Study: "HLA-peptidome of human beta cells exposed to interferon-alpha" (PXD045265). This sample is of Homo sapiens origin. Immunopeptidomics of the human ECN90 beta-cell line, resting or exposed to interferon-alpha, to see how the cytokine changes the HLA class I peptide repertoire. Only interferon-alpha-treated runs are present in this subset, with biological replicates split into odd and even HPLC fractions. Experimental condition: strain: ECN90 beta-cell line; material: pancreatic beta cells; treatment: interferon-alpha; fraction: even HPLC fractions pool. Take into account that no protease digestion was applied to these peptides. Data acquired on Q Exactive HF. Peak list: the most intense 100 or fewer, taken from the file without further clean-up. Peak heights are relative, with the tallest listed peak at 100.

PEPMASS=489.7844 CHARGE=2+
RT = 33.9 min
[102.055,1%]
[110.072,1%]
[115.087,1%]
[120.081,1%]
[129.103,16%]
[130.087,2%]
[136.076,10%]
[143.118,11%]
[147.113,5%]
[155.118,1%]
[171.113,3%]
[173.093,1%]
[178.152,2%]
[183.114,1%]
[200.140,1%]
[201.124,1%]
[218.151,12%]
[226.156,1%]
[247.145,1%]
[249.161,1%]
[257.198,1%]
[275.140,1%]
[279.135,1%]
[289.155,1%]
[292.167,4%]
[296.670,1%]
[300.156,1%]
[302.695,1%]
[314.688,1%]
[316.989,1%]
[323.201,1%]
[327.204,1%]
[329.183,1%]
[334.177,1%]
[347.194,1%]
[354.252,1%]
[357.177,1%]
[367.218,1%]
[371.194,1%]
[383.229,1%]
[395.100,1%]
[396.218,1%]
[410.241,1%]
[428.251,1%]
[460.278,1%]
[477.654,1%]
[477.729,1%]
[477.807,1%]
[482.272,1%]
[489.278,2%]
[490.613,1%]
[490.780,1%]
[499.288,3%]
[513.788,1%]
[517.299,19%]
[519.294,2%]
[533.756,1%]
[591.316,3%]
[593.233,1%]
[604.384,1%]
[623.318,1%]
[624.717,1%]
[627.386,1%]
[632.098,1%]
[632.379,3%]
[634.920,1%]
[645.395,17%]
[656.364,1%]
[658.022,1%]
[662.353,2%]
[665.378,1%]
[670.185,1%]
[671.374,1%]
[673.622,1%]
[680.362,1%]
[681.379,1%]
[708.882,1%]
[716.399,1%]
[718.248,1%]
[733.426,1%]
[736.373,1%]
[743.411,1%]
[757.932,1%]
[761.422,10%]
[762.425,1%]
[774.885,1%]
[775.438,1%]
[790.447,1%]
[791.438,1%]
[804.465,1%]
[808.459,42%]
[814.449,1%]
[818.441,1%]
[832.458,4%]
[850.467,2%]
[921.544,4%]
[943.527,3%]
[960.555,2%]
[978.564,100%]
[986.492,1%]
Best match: GLYKGLEAK [0.99]
Modified residues: none
Molecular formula: C45H75N11O13
Mass error: -0.3 ppm
Source protein: Peroxisomal membrane protein PMP34 (SLC25A17, O43808)
Position in protein: 265-273
Taxon: Homo sapiens
Neutral mass: 977.554 Da
Fragment matches: immonium E = 102.055 | y1-H2O = 129.103 | y1-NH3 = 130.087 | immonium Y = 136.076 | a2 = 143.118 | y1 = 147.113 | b2 = 171.113 | y2-H2O = 200.140 | y2-NH3 = 201.124 | y2 = 218.151 | int(YK) = 292.167 | int(GLE) = 300.156 | y6-NH3²⁺ = 314.688 | y6²⁺ = 323.201 | y3-H2O = 329.183 | b3 = 334.177 | y3 = 347.194 | int(GLEA) = 371.194 | y7-NH3²⁺ = 396.218 | int(KGLE) = 428.251 | y4 = 460.278 | y5-H2O = 499.288 | y5 = 517.299 | b5 = 519.294 | a6 = 604.384 | y6-H2O = 627.386 | b6 = 632.379 | y6 = 645.395 | a7 = 733.426 | b7-H2O = 743.411 | b7 = 761.422 | b7 M+1 = 762.425 | y7-H2O = 790.447 | y7-NH3 = 791.438 | a8 = 804.465 | y7 = 808.459 | b8-H2O = 814.449 | b8 = 832.458 | y8 = 921.544 | precursor = 978.564